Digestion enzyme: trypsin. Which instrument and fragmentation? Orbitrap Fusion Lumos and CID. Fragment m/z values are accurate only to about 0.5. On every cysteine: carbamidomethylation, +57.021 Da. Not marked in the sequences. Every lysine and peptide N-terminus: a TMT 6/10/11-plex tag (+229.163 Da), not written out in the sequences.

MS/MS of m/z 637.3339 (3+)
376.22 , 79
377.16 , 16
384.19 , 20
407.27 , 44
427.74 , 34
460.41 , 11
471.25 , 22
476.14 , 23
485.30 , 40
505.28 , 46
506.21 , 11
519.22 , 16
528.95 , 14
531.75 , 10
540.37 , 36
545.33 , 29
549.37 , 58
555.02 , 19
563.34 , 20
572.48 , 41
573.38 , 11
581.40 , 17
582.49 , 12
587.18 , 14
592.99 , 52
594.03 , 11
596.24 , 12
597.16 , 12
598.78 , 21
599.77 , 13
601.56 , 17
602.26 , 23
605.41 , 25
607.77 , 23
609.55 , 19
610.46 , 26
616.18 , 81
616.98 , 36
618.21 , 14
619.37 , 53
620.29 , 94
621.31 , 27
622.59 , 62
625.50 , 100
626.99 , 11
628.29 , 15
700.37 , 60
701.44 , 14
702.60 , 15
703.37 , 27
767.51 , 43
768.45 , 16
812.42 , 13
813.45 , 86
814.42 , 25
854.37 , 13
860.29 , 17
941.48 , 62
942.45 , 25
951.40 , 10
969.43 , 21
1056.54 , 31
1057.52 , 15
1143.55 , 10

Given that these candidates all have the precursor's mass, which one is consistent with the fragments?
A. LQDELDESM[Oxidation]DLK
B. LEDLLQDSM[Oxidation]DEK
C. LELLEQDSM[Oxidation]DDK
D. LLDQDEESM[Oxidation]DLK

Answer: B (LEDLLQDSM[Oxidation]DEK). Tally of matched b and y ions: 3 for A, 17 for B, 2 for C and 2 for D.

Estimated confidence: 0.99
Fragment annotation:
y_1 376.22
y_1 iso1 377.16
y_4 2+ 384.19
y_5 2+ 427.74
b_6 2+ 471.25
y_6 2+ 485.30
y_2 505.28
y_2 iso1 506.21
b_7 2+ 528.95
y_7 2+ 549.37
b_8-H2O 2+ 563.34
b_8 2+ 572.48
y_3-H2O 602.26
y_3 620.29
y_3 iso1 621.31
b_4 700.37
b_4 iso1 701.44
b_10 2+ 703.37
y_4 or b_11 2+ 767.51
b_5 813.45
b_5 iso1 814.42
y_5 854.37
b_6 941.48
b_6 iso1 942.45
y_6-H2O 951.40
y_6 969.43
b_7 1056.54
b_7 iso1 1057.52
b_8 1143.55